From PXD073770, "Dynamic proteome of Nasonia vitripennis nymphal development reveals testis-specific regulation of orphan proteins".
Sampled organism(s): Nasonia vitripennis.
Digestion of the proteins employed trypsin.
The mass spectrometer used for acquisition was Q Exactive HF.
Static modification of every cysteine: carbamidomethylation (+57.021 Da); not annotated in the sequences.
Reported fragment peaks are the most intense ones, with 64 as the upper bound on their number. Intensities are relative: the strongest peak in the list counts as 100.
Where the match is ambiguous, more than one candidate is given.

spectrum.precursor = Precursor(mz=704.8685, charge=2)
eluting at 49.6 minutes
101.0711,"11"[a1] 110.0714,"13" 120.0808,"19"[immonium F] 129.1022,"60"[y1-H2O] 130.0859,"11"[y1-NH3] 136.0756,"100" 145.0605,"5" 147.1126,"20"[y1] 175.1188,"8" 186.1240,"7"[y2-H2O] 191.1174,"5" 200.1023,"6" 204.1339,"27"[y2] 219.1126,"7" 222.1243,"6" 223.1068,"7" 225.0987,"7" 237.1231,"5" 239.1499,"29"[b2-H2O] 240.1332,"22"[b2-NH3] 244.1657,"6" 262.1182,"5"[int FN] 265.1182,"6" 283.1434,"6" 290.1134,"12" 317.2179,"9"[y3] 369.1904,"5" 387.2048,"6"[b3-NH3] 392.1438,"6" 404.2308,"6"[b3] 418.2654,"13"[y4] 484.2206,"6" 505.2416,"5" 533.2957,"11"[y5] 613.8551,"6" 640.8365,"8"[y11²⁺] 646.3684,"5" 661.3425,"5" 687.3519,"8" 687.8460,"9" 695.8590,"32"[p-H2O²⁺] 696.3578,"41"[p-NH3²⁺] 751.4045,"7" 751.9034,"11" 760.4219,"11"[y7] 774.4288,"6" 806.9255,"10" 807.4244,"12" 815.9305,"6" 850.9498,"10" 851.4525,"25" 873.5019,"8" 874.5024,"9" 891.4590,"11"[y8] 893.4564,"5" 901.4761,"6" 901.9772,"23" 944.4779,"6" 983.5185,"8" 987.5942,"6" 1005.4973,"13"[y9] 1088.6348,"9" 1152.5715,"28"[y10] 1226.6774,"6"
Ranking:
1. QKFNMNLDTLGK | 0.99
Molecular formula: C61H101N17O19S
Calculated monoisotopic mass: 1407.7180 Da
Explained intensity: 48%
Bonds covered: 10 of 11
Observed mass: 1407.722 Da
Likely co-fragmented peptide: GSYTAQFEHTIVLRPTCK, charge 3, m/z 703.36; its peaks: 145.06: b2, 505.24: y4, 661.34: y5, 774.43: y6, 873.50: y7